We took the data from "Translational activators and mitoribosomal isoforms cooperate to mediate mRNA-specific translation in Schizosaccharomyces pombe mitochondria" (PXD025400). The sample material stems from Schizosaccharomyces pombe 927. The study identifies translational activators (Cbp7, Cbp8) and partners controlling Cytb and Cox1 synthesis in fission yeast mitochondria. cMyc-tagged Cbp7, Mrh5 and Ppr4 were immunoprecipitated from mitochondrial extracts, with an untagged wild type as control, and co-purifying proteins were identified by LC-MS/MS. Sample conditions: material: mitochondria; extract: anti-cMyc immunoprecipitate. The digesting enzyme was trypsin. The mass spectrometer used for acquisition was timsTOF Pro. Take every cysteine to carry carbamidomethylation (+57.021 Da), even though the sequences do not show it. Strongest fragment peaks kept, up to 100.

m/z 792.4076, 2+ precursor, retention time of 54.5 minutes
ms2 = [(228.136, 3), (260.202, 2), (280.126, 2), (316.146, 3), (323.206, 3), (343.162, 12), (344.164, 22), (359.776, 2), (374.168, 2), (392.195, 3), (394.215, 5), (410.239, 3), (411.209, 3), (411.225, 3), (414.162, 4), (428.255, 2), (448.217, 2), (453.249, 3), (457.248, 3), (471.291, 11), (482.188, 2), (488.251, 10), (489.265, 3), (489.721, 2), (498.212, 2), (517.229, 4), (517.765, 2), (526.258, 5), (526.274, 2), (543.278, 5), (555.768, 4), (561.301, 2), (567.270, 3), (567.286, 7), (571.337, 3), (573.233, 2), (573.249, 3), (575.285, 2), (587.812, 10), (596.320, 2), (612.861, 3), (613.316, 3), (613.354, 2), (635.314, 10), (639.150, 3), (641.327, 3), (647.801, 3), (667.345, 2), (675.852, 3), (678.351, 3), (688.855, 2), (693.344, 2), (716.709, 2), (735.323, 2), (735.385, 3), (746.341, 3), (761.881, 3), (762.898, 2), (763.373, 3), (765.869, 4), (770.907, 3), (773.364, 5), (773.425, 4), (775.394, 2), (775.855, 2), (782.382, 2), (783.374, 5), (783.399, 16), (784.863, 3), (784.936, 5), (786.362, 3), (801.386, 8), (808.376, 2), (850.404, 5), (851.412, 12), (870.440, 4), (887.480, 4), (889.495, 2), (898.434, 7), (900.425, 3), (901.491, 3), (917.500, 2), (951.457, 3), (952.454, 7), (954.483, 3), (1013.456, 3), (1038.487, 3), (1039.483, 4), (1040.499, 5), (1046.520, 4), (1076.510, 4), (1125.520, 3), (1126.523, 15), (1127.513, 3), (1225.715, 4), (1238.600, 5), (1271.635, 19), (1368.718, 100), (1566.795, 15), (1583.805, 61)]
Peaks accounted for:
mz,ion
1368.718,y12
1583.805,prec
783.399,prec-18^2+
471.291,y4
587.812,y10^2+
1046.520,y9
735.385,y13^2+
323.206,internal PPK
675.852,y12-18^2+
392.195,b4-18
782.382,b7
260.202,y2
667.345,b6
Proposed peptides:
  NTPPKEDSMLPNLK: 0.98
PTMs: none
Molecular formula: C68H114N18O23S
Calculated monoisotopic mass: 1582.8025 Da
Precursor mass error: -1.2 ppm
Source protein: ATP synthase subunit e, mitochondrial (tim11, Q9URV6)
Location: 60-73
Protein's organism: Schizosaccharomyces pombe
Probable co-eluting peptide: LNDISSTSQFPSER [z=2] - b2 228.136, b3 343.162, y4 488.251, b5 543.278, y5 635.314, y6 763.373, y7 850.404, y8 951.457, y9 1038.487, y10 1125.520, y11 1238.600